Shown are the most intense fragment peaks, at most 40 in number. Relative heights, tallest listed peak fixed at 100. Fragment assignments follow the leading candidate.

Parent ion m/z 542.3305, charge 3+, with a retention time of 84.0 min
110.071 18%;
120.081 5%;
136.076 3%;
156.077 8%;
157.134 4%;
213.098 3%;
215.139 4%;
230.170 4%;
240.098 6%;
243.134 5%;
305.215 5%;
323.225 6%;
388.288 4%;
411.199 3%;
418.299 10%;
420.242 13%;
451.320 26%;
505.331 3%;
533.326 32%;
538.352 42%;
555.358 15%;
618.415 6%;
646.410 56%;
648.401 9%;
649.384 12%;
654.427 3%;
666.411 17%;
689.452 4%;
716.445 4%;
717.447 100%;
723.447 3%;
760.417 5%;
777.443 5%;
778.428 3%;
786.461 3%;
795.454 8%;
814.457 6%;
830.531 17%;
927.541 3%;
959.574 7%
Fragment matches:
y1	451.320
y2	538.352
y3	666.411
y4	795.454
b1	420.242
b2	533.326
b3	646.410
b4	717.447
b5	830.531
b6	959.574
y3-H2O	648.401
y3-NH3	649.384
y4-H2O	777.443
y4-NH3	778.428
a2	505.331
a3	618.415
a4	689.452
int LE-CO	215.139
int LE	243.134
tag ion	305.215
Assignment: (tmtpro)-DLLALEQSK(tmtpro), probability 99%
PTMs: a TMTpro tag on the N-terminus and a TMTpro tag on K9
Molecular formula: C60[13C]14H127N13[15N]4O22
Monoisotopic mass: 1623.9693 Da
Protein match: Pyruvate dehydrogenase phosphatase regulatory subunit, mitochondrial (Pdpr, A0A8I5ZQQ3)
Order not fixed by the main ion series: none

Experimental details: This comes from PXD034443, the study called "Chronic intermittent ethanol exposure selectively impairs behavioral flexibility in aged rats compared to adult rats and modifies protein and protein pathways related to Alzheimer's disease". The sample derives from Rattus norvegicus. Recorded for this sample: material: hippocampus; time: young adult (8 weeks old at start); tmt mix: ethanol gavage and water gavage rats; fraction: 4. Proteolysis was carried out with trypsin. The peptides were measured on Q Exactive HF.